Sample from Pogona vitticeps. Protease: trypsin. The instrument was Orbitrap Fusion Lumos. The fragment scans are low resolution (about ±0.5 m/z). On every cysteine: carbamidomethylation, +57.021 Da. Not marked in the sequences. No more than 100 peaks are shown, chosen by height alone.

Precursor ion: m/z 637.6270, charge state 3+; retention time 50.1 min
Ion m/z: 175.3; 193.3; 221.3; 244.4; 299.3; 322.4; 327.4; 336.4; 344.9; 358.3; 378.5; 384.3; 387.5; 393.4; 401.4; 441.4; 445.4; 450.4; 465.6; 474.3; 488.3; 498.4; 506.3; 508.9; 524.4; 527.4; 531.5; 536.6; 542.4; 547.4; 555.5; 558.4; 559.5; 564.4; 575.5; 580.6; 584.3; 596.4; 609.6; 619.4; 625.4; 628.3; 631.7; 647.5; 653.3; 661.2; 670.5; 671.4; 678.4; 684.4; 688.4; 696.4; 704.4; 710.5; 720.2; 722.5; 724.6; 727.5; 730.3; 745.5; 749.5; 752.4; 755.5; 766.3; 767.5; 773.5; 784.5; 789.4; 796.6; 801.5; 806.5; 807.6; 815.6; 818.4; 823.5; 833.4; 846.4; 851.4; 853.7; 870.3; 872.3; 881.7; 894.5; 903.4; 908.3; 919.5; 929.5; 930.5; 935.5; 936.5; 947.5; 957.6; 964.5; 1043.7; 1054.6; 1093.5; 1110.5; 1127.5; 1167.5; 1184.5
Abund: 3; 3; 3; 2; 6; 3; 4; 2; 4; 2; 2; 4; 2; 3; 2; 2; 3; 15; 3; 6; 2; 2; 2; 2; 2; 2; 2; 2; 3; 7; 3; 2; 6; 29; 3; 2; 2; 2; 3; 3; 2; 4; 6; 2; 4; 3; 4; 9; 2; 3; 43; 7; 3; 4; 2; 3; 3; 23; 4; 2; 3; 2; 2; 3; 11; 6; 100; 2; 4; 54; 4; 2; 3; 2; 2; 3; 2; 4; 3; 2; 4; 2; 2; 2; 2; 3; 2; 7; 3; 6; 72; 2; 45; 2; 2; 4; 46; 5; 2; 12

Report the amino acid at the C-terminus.
Arginine (R)

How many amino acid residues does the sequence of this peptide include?
The peptide has 16 residues.

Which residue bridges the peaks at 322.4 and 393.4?
They sit 71.0 apart, and that matches alanine (A) (residue mass 71.0).

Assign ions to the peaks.
y1+ +R	175.3
y2+ +F	322.4
y3+ +A	393.4
y4+ +G	450.4
y6+ +YN	727.5
y7+ +G	784.5
y8+ +Y	947.5
y9+ +Y	1110.5
b3+ +KDN	358.3
b4+ +S	445.4
b5+ +N	559.5
b6+ +E	688.4
b7+ +I	801.5
b8+ +Y	964.5
b9+ +Y	1127.5
b10+ +G	1184.5
y7-NH3+	767.5
b6-NH3+	671.4
y5+ or b9++	564.4

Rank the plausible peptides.
1) KDNSNEIYYGYNGAFR	99%

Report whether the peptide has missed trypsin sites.
1, namely after K1.

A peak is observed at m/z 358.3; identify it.
Peak at m/z 358.3, assigned b3+: the first 3 residues (KDN), charge 1+.